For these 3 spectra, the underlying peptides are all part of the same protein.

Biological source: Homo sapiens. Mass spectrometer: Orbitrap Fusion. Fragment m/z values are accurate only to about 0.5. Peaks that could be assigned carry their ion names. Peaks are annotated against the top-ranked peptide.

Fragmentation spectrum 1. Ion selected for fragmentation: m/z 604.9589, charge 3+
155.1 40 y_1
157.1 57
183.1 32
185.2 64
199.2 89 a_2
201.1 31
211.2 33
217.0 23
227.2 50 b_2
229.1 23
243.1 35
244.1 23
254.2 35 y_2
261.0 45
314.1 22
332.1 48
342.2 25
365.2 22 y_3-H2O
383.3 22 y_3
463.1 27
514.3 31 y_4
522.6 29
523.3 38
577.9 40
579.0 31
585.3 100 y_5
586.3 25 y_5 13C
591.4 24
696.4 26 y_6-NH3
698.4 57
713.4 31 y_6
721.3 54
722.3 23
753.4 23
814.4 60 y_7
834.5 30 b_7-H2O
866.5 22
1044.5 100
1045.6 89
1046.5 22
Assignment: LLMSEDYFTQAMEVK(+8) (0.99)

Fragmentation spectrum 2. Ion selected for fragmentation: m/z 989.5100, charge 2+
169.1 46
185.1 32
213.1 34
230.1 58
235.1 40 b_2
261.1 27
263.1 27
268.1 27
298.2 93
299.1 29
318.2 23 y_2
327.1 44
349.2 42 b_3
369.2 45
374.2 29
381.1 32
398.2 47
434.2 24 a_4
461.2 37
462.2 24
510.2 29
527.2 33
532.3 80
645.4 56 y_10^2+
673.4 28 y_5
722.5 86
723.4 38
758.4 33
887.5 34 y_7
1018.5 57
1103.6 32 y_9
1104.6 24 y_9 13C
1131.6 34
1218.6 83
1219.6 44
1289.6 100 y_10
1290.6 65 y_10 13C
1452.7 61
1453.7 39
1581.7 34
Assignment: SM(ox)NINLWSEITELLYK(+8) (0.99)

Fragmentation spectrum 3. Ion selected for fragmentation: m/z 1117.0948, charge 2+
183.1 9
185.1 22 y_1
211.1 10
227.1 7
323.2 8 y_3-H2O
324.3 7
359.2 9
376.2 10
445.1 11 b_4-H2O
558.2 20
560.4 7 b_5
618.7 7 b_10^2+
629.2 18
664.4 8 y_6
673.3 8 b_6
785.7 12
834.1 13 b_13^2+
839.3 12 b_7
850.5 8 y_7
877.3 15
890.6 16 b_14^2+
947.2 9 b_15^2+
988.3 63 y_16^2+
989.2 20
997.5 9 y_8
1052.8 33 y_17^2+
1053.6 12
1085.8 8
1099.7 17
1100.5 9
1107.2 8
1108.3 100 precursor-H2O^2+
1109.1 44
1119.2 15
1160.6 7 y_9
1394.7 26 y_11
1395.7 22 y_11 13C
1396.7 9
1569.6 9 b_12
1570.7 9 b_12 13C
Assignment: EEGFPIR(+10)PHYFWPLLVGR(+10) (0.99)

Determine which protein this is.
Leucine-rich PPR motif-containing protein, mitochondrial (LRPPRC, P42704).

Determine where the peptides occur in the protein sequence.
EEGFPIRPHYFWPLLVGR (432-449), SMNINLWSEITELLYK (551-566), LLMSEDYFTQAMEVK (1076-1090).

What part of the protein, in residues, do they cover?
49 of 1394 amino acid residues (4%).